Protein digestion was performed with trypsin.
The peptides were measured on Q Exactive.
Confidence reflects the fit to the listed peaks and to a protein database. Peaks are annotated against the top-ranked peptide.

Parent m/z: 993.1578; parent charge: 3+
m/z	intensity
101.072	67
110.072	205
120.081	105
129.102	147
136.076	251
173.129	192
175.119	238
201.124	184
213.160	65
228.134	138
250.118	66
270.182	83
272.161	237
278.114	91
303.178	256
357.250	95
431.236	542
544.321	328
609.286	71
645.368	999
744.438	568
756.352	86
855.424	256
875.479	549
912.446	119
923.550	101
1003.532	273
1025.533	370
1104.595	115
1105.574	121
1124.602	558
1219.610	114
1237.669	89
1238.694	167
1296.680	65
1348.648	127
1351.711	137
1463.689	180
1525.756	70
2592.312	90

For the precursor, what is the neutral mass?
That works out to 2976.452 Da: (m/z − 1.00728) × 3.

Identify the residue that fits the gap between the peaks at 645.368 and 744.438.
A gap of 99.070 fits valine (V), residue mass 99.068.

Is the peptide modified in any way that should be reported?
Negative.

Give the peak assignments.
{"y5": 645.368, "y6": 744.438, "b10": 1124.602, "y7": 875.479, "y3": 431.236, "b9": 1025.533, "y4": 544.321, "y8": 1003.532, "y2": 303.178, "b7": 855.424, "Y immonium": 136.076, "y1": 175.119, "int VT-CO": 173.129, "int VT": 201.124, "y12": 1463.689, "int LN": 228.134, "b12": 1351.711, "y11": 1348.648, "b8": 912.446, "y9": 1104.595, "y10": 1219.610, "F immonium": 120.081, "int NY": 278.114, "b11": 1237.669, "b6": 756.352, "int VGL": 270.182, "b5": 609.286, "Q immonium": 101.072, "int NY-CO": 250.118, "int LV": 213.160}

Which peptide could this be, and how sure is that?
KTTYDFVGLVLNYDEDTQMVTLQQR
Match probability: 0.99